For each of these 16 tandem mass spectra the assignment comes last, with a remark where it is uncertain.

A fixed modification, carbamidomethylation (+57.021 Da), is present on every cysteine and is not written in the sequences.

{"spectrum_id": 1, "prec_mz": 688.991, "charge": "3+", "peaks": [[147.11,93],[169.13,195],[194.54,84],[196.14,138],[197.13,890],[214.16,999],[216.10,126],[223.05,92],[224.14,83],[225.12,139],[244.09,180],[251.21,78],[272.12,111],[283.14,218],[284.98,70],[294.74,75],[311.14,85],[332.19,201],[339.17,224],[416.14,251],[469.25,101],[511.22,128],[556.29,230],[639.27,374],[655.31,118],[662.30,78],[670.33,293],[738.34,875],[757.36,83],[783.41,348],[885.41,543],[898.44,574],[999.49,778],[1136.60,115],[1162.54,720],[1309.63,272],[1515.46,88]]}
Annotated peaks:
147.11 y1 +K
332.19 y3 +NA
469.25 y4 +H
556.29 y5 +S
670.33 y6 +N
783.41 y7 +I
898.44 y8 +D
999.49 y9 +T
1162.54 y10 +Y
1309.63 y11 +F
655.31 y11++
224.14 b2-H2O
225.12 b2-NH3
339.17 b3-NH3
639.27 b6-H2O
738.34 b7-H2O
885.41 b8-H2O
214.16 a2
216.10 NE-CO internal
244.09 NE internal
272.12 GDV internal
283.14 FY-CO internal
311.14 FY internal
416.14 NEGD internal
Leading candidate: QINEGDVFYTDINSHNAK (confident)

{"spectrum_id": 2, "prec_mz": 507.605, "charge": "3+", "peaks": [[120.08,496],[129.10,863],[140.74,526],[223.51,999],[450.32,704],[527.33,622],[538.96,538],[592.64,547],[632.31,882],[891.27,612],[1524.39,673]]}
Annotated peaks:
632.31 b6
527.33 y5-CH4SO
120.08 imm(F)
Leading candidate: RFAEAGANIVIM[+15.9949]GR (possible)

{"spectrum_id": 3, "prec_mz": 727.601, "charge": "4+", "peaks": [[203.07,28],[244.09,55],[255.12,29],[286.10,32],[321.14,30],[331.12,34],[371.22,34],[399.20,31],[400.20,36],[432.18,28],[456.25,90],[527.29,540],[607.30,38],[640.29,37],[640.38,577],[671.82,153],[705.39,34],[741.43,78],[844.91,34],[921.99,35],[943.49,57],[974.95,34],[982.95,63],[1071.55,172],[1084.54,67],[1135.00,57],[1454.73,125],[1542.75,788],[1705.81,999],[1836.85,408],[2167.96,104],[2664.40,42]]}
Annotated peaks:
1084.54 y10
607.30 y11++ +E
671.82 y12++ +E
1542.75 y14 +SI
1705.81 y15 +Y
1836.85 y16 +M
982.95 y17++ +Q
456.25 b6
527.29 b7 +A
640.38 b8 +I
741.43 b9 +T
371.22 b9++
943.49 b11 +SD
1071.55 b12 +Q
844.91 y15-NH3++
203.07 SD internal
244.09 DQ internal
331.12 SDQ internal
Leading candidate: KGGAAAAITSDQMYSIEENGHSGIGMRR (probable)

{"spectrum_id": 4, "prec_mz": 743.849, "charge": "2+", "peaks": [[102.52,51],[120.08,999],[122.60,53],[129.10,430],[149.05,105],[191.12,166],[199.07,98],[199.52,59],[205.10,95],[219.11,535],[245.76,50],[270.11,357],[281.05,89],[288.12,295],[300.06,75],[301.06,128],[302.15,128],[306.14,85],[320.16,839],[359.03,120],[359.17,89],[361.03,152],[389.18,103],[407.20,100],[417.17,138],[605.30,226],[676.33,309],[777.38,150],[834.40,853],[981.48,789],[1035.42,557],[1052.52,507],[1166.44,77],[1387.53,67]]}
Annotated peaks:
605.30 y6
676.33 y7 +A
777.38 y8 +T
834.40 y9 +G
981.48 y10 +F
1052.52 y11 +A
288.12 b3 +ESA
199.07 b2-H2O
270.11 b3-H2O
417.17 b4-H2O
191.12 AF-CO internal
219.11 AF internal
306.14 SAF internal
120.08 imm(F)
Leading candidate: ESAFAFGTASTGNAR (confident)

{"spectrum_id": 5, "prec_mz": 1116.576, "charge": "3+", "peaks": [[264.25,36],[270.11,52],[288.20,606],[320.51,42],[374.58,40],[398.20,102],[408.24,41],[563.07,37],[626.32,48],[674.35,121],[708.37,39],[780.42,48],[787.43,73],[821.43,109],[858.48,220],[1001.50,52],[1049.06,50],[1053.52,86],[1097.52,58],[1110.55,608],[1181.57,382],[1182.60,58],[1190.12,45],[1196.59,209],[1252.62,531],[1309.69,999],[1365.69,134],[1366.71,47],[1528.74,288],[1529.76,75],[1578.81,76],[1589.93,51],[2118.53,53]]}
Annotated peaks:
288.20 y2 +IR
780.42 y6
1053.52 y9 +GSE
1110.55 y10 +G
1181.57 y11 +A
1252.62 y12 +A
1365.69 y13 +L
1528.74 y14 +Y
821.43 b8
1097.52 b10 +FE
1196.59 b11 +V
1309.69 b12 +L
1578.81 b15 +PGD
674.35 y13-H2O++
270.11 PGD internal
398.20 PGDK internal
Leading candidate: GLEGDVLHFEVLPGDKLYLAAGGSEYTLDIR (probable)

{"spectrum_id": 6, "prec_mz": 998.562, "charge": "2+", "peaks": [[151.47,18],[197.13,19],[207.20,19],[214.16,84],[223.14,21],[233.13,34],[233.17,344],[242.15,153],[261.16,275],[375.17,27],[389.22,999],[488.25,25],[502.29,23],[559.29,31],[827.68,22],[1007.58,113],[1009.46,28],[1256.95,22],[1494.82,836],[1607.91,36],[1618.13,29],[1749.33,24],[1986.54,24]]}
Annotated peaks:
1007.58 y9
1494.82 y13
1607.91 y14 +L
261.16 b2 +FI
389.22 b3 +Q
502.29 b4 +L
233.17 a2
214.16 IQ-CO internal
242.15 IQ internal
375.17 PYN internal
488.25 LPYN internal
Leading candidate: FIQLPYNLAYSEALLLK (probable)

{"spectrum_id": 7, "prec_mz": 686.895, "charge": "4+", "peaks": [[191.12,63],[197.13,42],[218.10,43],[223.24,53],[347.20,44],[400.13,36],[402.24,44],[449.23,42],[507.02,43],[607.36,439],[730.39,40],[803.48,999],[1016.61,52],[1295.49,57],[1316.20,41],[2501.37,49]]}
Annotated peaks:
347.20 y3 +TAR
607.36 y5 +FI
803.48 y7 +PV
402.24 y7++
1016.61 b9
197.13 PV internal
Leading candidate: KASLFLKLDPPVITSTTEPVFITAR (possible)

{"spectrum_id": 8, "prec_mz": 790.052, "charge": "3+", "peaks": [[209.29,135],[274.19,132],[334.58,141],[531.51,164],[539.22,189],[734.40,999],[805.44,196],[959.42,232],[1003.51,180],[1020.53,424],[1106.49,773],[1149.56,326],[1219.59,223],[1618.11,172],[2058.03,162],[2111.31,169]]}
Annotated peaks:
734.40 y7
805.44 y8 +A
1020.53 y10 +TN
1149.56 y11 +E
539.22 b5
959.42 b9
1106.49 b10 +F
Leading candidate: EGSQHLSYGFIETNASVDKASK (probable)

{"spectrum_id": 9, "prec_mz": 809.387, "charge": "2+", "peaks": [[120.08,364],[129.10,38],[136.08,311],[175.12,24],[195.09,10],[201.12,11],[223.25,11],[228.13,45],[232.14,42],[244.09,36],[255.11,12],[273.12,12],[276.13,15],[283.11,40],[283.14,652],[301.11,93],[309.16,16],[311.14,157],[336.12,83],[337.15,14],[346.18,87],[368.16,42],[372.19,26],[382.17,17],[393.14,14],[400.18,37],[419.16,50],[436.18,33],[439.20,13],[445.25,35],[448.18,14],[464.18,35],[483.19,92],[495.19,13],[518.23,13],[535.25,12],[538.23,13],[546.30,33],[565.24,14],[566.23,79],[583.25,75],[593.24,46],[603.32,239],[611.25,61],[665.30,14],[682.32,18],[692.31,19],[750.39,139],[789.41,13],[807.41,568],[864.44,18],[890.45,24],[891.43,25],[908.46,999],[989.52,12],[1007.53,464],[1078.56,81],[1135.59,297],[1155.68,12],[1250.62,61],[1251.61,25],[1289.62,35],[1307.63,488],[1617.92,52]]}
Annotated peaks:
175.12 y1 +R
232.14 y2 +G
346.18 y3 +N
445.25 y4 +V
546.30 y5 +T
603.32 y6 +G
750.39 y7 +F
807.41 y8 +G
908.46 y9 +T
1007.53 y10 +V
1078.56 y11 +A
1135.59 y12 +G
1250.62 y13 +D
1307.63 y14 +G
311.14 b2 +FY
368.16 b3 +G
483.19 b4 +D
611.25 b6 +GA
890.45 y9-H2O
891.43 y9-NH3
989.52 y10-H2O
1289.62 y14-H2O
593.24 b6-H2O
692.31 b7-H2O
283.14 a2
583.25 a6
201.12 VT internal
228.13 GAV internal
244.09 DGA internal
301.11 GDGA internal
336.12 YGD internal
372.19 GTVN internal
393.14 YGDG internal
120.08 imm(F)
136.08 imm(Y)
Leading candidate: FYGDGAVTGFGTVNGR (confident)

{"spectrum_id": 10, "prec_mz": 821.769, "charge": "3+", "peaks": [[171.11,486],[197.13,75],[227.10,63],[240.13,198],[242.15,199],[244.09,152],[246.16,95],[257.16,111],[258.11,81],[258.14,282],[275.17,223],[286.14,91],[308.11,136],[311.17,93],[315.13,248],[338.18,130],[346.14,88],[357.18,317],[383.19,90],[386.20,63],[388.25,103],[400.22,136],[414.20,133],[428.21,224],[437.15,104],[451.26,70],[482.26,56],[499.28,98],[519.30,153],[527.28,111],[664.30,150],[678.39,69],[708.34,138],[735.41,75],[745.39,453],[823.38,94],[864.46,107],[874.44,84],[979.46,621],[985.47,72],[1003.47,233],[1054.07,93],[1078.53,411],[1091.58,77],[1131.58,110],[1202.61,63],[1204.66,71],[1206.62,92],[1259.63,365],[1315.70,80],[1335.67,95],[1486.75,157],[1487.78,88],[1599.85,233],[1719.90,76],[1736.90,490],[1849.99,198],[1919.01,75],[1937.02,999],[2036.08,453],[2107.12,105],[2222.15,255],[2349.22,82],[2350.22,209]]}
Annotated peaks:
275.17 y2 +QK
388.25 y3 +L
519.30 y4 +M
745.39 y6 +PE
874.44 y7 +E
1003.47 y8 +E
1131.58 y9 +K
1202.61 y10 +A
1259.63 y11 +G
1486.75 y13 +NI
1599.85 y14 +I
1736.90 y15 +H
1849.99 y16 +L
1937.02 y17 +S
2036.08 y18 +V
2107.12 y19 +A
1054.07 y19++
2222.15 y20 +D
2350.22 y22 +GA
171.11 b2 +LG
242.15 b3 +A
357.18 b4 +D
428.21 b5 +A
527.28 b6 +V
864.46 b9 +SLH
1091.58 b11 +IN
1204.66 b12 +I
257.16 y2-H2O
258.14 y2-NH3
985.47 y8-H2O
1719.90 y15-NH3
1919.01 y17-H2O
1315.70 b14-NH3
400.22 a5
499.28 a6
227.10 EP internal
244.09 GAD internal
258.11 ADA internal
315.13 GADA internal
338.18 SLH internal
386.20 GAKE internal
451.26 SLHI internal
Leading candidate: LGADAVSLHINIGAKEEPEMLQK (confident)

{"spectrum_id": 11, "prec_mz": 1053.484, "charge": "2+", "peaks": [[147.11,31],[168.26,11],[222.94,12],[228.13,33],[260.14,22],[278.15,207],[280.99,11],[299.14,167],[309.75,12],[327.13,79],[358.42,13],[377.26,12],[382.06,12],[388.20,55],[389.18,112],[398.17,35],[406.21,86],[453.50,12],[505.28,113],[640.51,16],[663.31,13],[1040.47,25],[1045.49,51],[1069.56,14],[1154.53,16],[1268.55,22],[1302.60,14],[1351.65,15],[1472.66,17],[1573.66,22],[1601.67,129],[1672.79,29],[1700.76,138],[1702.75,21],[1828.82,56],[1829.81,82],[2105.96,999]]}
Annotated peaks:
147.11 y1 +K
278.15 y2 +M
406.21 y3 +Q
505.28 y4 +V
1351.65 y11
327.13 b2 +YY
398.17 b3 +A
1040.47 b8
1154.53 b9 +N
1268.55 b10 +N
1472.66 b12 +GF
1601.67 b13 +E
1700.76 b14 +V
1828.82 b15 +Q
260.14 y2-H2O
388.20 y3-H2O
389.18 y3-NH3
299.14 a2
2105.96 parent
228.13 VQ internal
1829.81 b15 M+1
Leading candidate: YYAEEVERNNGFEVQMK (confident)

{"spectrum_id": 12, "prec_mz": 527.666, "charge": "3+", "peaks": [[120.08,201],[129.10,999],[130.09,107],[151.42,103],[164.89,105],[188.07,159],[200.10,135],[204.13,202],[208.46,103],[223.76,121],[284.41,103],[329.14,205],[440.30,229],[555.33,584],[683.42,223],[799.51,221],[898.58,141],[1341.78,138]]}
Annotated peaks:
204.13 y2 +GK
799.51 y8
898.58 y9 +V
440.30 b4
555.33 b5 +D
683.42 b6 +K
129.10 y1-H2O
130.09 y1-NH3
Leading candidate: RIAVDKVVINIGVGK (probable)

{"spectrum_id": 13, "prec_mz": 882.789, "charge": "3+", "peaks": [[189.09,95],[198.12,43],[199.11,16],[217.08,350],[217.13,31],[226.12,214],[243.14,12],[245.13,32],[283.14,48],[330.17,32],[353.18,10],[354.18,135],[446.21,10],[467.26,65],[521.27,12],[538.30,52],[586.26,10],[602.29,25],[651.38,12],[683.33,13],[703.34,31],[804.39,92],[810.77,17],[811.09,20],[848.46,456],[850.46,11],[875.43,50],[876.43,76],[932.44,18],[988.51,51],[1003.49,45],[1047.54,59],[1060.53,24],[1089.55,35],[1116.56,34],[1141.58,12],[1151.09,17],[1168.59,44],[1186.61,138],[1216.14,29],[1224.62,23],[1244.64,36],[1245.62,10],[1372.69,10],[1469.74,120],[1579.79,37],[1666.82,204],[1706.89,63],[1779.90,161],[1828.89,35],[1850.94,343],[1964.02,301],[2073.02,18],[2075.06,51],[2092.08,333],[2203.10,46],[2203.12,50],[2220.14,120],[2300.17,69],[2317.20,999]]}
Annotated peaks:
538.30 y4
848.46 y7 +PNV
1060.53 y9 +PD
1579.79 y13
1666.82 y14 +S
1779.90 y15 +I
1850.94 y16 +A
1964.02 y17 +L
2092.08 y18 +Q
2220.14 y19 +Q
2317.20 y20 +P
810.77 y21+++ +L
217.08 b2 +SE
330.17 b3 +L
683.33 b6 +PQQ
521.27 y4-NH3
2075.06 y18-NH3
2203.12 y19-NH3
2300.17 y20-NH3
1089.55 b20-H2O++
189.09 a2
198.12 PQ-CO internal
226.12 PQ internal
354.18 PQQ internal
467.26 LPQQ internal
651.38 PQQLAI internal
Leading candidate: SELPQQLAISFSERPDPNVSYIR (confident)

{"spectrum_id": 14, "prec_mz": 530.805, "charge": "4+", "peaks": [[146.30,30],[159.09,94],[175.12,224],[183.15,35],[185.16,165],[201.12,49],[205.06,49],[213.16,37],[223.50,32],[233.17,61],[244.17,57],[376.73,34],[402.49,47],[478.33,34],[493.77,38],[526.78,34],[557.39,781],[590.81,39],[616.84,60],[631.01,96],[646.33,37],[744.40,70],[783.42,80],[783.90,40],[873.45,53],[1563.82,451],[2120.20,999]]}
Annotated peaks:
175.12 y1 +R
557.39 y4 +ILR
213.16 b2 +IV
1563.82 b14
376.73 y6-NH3++
185.16 a2
2120.20 parent
Leading candidate: IVVDERERPSGIPDILRR (possible)

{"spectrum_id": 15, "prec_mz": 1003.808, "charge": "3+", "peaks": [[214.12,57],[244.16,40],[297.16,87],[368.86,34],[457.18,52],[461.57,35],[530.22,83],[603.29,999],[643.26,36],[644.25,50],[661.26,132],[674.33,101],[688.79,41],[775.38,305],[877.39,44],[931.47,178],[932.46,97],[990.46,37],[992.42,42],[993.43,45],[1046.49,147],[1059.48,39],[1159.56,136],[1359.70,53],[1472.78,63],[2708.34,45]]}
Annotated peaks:
603.29 y5
674.33 y6 +A
775.38 y7 +T
931.47 y9 +GV
1046.49 y10 +D
1359.70 y13 +SLL
1472.78 y14 +L
214.12 b2 +NV
530.22 b5 +NDS
661.26 b6 +M
992.42 b9 +PAY
643.26 b6-H2O
297.16 PAQ internal
457.18 PAQC internal
993.43 b9 M+1
Leading candidate: NVNDSMPAYCVSQALSLLDGVTAPAQCK (probable)

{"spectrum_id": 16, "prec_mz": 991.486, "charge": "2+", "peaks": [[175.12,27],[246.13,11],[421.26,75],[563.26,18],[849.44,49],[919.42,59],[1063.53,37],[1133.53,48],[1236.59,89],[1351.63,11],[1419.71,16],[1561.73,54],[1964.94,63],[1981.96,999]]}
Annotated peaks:
175.12 y1 +R
421.26 y3 +FV
849.44 y7
1063.53 y9 +VD
1419.71 y13
563.26 b4
919.42 b8
1133.53 b10 +VD
1561.73 b14
1981.96 parent
Leading candidate: NRYEAIGDVDEAIDFVR (probable)

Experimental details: Sample source (organism): Nitrososphaera viennensis EN76. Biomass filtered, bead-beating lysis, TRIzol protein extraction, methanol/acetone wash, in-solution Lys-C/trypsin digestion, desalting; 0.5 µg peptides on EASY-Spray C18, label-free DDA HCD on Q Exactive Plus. Proteolysis: trypsin. For these measurements the instrument was Q Exactive Plus. Fragment m/z values are singly charged equivalents where a charge could be assigned, and as recorded otherwise.